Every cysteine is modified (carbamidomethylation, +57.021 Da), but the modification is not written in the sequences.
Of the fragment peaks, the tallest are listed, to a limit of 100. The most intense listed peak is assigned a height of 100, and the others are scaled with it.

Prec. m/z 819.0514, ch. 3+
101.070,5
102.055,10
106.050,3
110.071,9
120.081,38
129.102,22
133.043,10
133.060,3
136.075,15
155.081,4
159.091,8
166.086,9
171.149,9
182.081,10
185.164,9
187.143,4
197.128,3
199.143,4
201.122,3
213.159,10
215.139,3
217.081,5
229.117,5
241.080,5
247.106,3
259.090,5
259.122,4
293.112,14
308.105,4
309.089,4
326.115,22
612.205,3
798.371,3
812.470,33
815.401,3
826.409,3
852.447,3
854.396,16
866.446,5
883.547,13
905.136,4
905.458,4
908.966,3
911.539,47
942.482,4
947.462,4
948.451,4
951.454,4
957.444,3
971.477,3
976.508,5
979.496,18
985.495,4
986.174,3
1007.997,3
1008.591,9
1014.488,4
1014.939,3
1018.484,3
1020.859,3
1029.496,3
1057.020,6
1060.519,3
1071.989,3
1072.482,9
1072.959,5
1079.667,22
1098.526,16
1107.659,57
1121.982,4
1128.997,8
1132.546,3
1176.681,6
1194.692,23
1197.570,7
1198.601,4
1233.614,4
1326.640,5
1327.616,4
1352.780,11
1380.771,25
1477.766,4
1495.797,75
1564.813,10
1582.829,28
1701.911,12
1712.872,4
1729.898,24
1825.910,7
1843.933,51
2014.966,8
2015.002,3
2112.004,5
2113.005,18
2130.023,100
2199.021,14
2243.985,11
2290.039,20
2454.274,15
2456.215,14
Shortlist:
1) RVVRATEVPVSWDSFNNGDCF | 99%
Chemical formula: C107H159N31O34S
Mass error: -2.6 ppm
Matched intensity: 66%
Bond coverage: 14 of 20
Residues the ladder does not order: R1-E7
Explained peaks: b_19 = 2130.023, b_13 = 1495.797, b_10 = 1107.659, b_16 = 1843.933, b_8 = 911.539, b_2-NH3++ = 120.081, b_7 = 812.470, b_14 = 1582.829, b_12 = 1380.771, b_15 = 1729.898, b_11 = 1194.692, a_10 = 1079.667, y_2 = 326.115, b_20 = 2290.039, b_17++ = 979.496, b_19-NH3 = 2113.005, a_8 = 883.547, a_15 = 1701.911, a_12 = 1352.780, Imm-E = 102.055, Imm-C(cam) = 133.043, b_14-H2O = 1564.813, internal VV-CO = 171.149, y_1 = 166.086, b_9 = 1008.591, Imm-W = 159.091, b_11-H2O = 1176.681, b_19-H2O = 2112.004, internal EV = 229.117, internal VV = 199.143, b_15-NH3 = 1712.872, y_2-H2O = 308.105, y_5 = 612.205, b_18 = 2015.002, internal EV-CO = 201.122, internal VP = 197.128, b_18++ = 1007.997

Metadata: Taxon: Mus musculus. Experimental condition: extract: 80% acetonitrile supernatant, HLB solid phase extraction, reduced and alkylated peptides. Enzyme: none (no digestion step). The mass spectrometer used for acquisition was Q Exactive.